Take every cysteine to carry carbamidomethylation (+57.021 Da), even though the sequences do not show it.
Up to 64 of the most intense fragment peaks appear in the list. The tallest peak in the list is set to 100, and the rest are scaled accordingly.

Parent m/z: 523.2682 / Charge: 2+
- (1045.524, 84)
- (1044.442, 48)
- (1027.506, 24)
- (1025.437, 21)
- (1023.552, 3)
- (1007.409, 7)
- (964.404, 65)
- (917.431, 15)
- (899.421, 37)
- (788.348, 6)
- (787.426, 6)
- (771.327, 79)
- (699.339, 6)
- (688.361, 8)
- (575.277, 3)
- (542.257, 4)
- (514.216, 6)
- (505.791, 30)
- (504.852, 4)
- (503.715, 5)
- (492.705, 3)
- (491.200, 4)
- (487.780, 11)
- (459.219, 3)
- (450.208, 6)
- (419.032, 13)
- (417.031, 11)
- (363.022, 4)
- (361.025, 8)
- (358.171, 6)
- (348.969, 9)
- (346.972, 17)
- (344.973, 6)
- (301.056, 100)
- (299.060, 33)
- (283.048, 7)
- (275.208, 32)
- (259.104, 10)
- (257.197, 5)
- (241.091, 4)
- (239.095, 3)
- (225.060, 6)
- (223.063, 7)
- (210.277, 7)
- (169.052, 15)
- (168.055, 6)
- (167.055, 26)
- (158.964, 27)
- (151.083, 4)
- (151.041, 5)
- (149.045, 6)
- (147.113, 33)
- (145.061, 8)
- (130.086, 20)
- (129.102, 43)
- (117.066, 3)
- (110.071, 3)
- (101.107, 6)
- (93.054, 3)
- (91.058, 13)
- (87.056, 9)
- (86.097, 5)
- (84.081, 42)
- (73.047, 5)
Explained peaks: 147.113 (y1), 275.208 (y2), 575.277 (y4), 688.361 (y5), 787.426 (y6), 145.061 (b2), 259.104 (b3), 358.171 (b4), 771.327 (b7), 899.421 (b8), 450.208 (b8²⁺), 129.102 (y1-H2O), 130.086 (y1-NH3), 257.197 (y2-H2O), 241.091 (b3-H2O), 117.066 (a2), 1045.524 (prec), 542.257 (int. IYD[Cation:Na]K), 84.081 (imm K-NH3), 86.097 (imm L/I), 87.056 (imm N), 101.107 (imm K)
Possible peptides: {"SGNVIYDKK, carrying a sodium ion in place of a proton (+21.982 Da) at an undetermined site": "90%"}
Organism: Nitrososphaera viennensis

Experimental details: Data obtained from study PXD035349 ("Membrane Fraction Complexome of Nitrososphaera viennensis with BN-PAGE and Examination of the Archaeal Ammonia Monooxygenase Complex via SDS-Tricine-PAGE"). The specimen is from Nitrososphaera viennensis EN76. Conditions of this sample: strain: EN76; material: membrane fraction; medium: freshwater medium with ammonium chloride and pyruvate; setting: continuous bioreactor culture; extract: n-dodecyl-beta-D-maltoside solubilised membrane proteins, gel bands. Protease used: trypsin. Which instrument? Q Exactive HF. Fragment m/z values are singly charged equivalents where a charge could be assigned, and as recorded otherwise.